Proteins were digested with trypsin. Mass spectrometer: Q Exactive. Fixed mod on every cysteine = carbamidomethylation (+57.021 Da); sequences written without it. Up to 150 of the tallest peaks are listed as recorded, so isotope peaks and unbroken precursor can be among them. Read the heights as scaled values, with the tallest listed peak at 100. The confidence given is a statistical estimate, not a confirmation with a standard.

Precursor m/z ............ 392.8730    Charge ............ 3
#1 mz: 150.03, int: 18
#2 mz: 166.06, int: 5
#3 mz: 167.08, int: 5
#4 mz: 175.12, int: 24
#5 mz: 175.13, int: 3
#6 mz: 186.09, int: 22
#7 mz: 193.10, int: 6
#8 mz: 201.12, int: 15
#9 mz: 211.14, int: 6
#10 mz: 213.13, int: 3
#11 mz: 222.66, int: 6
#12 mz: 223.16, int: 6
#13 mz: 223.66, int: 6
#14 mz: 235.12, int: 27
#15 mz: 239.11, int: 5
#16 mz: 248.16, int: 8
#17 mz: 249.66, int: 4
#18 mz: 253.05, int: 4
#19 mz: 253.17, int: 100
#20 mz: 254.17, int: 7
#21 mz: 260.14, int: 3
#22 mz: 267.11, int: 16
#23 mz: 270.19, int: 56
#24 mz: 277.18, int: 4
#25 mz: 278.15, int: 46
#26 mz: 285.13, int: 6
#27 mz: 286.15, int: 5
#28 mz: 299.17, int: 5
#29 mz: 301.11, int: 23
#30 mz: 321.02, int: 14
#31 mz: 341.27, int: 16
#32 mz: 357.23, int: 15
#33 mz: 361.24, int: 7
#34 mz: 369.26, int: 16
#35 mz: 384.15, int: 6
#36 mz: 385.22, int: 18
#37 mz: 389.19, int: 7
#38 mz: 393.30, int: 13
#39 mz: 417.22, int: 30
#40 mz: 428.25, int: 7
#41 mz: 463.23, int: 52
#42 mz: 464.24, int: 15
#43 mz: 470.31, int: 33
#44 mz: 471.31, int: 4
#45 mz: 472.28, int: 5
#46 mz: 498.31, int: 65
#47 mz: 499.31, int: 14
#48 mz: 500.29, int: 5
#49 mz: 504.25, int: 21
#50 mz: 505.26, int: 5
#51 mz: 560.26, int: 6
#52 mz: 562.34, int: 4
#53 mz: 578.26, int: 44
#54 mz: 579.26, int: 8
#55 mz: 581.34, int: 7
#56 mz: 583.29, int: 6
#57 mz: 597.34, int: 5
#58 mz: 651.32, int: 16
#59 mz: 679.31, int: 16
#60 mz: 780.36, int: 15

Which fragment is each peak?
y2 +MK 278.15; y4 +GQ 463.23; y5 +D 578.26; y6 +T 679.31; b2 +IR 270.19; b3 +V 369.26; b4 +E 498.31; b4++ 249.66; y2-H2O 260.14; y3-NH3 389.19; b2-NH3 253.17; b5-H2O 581.34; a3 341.27; a4 470.31; internal-GQ 186.09; internal-DGQ 301.11; internal-RVE 385.22; b2-NH3 M+1 254.17; y4 M+1 464.24; a4 M+1 471.31; b4 M+1 499.31; y5 M+1 579.26

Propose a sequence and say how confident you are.
IRVETDGQMK (confidence 99%)

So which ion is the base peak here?
m/z 253.17 is due to b2-NH3, that is, the first 2 residues (IR), charge 1+ after loss of ammonia.

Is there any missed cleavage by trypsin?
1, on the C-terminal side of R2.

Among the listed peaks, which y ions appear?
y2, y4, y5 and y6.

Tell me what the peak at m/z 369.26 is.
m/z 369.26 is due to b3, that is, the first 3 residues (IRV), charge 1+.